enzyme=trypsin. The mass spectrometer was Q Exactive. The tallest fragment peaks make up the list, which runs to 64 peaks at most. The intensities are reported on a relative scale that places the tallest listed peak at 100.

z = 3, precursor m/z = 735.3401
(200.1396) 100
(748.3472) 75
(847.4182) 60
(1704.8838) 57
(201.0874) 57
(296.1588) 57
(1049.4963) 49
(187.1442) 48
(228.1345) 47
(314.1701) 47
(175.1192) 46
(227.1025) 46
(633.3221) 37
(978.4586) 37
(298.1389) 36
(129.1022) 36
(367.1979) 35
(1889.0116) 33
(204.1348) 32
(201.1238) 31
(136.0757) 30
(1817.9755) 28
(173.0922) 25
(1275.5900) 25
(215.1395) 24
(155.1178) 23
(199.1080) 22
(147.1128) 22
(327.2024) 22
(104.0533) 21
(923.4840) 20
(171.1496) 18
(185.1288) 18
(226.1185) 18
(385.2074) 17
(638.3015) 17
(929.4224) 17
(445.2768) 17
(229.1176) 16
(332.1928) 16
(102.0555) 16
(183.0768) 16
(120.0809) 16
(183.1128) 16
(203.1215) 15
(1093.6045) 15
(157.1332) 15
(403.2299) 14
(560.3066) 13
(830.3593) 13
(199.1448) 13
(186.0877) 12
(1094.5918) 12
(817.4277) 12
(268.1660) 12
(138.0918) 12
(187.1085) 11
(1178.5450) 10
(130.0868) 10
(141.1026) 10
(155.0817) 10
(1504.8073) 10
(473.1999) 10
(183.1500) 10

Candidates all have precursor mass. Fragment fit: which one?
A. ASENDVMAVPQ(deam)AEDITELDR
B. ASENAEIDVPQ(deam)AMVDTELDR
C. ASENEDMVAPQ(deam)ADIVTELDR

Answer: B, ASENAEIDVPQ(deam)AMVDTELDR. Number of matched b and y ions: 3 for A, 13 for B and 3 for C.

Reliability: firm, 98%
Interpreted peaks: y1 (175.1192), y3 (403.2299), y5 (633.3221), y6 (748.3472), y7 (847.4182), y8 (978.4586), y9 (1049.4963), y10 (1178.5450), y11 (1275.5900), y11++ (638.3015), b5 (473.1999), b8 (830.3593), b9 (929.4224), int. AEI-H2O (296.1588), int. PQ(deam)A (298.1389), int. AEI (314.1701), immonium E (102.0555), immonium M (104.0533)